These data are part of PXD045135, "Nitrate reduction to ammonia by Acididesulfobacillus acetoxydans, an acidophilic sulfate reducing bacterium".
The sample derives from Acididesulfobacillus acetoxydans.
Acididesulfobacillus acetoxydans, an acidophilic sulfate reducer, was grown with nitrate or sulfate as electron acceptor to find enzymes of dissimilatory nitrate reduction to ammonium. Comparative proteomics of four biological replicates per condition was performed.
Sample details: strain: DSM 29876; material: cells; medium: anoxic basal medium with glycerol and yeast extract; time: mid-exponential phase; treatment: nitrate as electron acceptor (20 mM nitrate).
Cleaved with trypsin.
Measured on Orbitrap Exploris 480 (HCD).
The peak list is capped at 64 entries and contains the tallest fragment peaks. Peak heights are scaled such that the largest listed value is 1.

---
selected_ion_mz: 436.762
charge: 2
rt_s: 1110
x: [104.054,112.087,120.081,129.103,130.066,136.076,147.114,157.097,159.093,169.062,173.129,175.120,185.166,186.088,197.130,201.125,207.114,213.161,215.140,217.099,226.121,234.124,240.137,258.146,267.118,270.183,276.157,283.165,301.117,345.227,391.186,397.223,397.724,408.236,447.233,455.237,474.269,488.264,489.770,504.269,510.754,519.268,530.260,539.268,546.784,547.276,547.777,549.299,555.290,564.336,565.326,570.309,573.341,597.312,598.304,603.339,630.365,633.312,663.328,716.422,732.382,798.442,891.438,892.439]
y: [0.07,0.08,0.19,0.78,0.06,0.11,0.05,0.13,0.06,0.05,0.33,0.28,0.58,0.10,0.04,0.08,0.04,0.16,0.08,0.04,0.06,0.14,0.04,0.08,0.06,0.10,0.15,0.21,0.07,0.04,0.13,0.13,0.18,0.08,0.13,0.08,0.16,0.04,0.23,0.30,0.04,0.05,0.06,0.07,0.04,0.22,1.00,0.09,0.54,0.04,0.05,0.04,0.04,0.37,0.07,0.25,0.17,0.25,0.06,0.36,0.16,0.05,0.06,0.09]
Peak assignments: 147.11 -> y1 +K; 276.16 -> y2 +E; 391.19 -> y3 +D; 504.27 -> y4 +L; 603.34 -> y5 +V; 716.42 -> y6 +L; 157.10 -> b2 +GV; 270.18 -> b3 +L; 258.15 -> y2-H2O; 129.10 -> a2
Candidate peptides:
- GVLVLDEK	99%
Chemical formula: C39H69N9O13; Calculated mass: 871.5015 Da; Intensity explained: 24%; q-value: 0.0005; Protein match: Isoleucine--tRNA ligase (ileS, A0A8S0W560); Protein positions: 381-388; Taxon: Acididesulfobacillus acetoxydans; Observed mass: 871.509 Da